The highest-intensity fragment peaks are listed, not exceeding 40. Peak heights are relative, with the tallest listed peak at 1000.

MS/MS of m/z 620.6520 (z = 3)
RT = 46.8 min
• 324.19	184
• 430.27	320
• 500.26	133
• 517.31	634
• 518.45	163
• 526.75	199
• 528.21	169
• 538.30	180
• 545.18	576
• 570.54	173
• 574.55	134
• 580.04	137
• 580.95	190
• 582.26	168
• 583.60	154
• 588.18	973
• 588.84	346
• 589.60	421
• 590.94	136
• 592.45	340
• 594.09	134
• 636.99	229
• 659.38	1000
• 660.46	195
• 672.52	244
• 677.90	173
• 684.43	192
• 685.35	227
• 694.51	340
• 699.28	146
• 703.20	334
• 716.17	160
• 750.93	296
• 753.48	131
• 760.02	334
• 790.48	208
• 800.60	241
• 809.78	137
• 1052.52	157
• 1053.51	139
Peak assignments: [(430.27, "y4"), (517.31, "y5"), (659.38, "y7"), (790.48, "y8"), (545.18, "y11++"), (588.84, "y12++"), (703.20, "y14++"), (760.02, "y15++"), (809.78, "y16++"), (684.43, "b6"), (636.99, "b12++"), (672.52, "b13++"), (716.17, "b14++"), (500.26, "y5-NH3"), (750.93, "y15-H2O++"), (800.60, "y16-H2O++"), (324.19, "b3-H2O"), (538.30, "b5-H2O"), (753.48, "b7-H2O"), (592.45, "b11-H2O++"), (518.45, "y5 iso1"), (660.46, "y7 iso1")]
Suggested sequence: EIVLTQSPTTMAASPGEK
Confidence: 99%
Elemental formula: C79H134N20O29S; Monoisotopic mass: 1858.9346 Da; Mass error: -0.2 ppm; Cleavages seen: 10 of 17; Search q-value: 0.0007

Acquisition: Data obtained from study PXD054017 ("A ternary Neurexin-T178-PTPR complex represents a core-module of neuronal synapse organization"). Species listed for the study: Mus musculus and Rattus norvegicus. Recorded for this sample: material: brain membrane fraction; treatment: affinity purification with anti-GRM4; method: Orbitrap Elite, CID top10. Enzyme used for proteolysis: trypsin. Frag. method: CID. Fragments were measured at unit resolution, so match them within 0.5 m/z.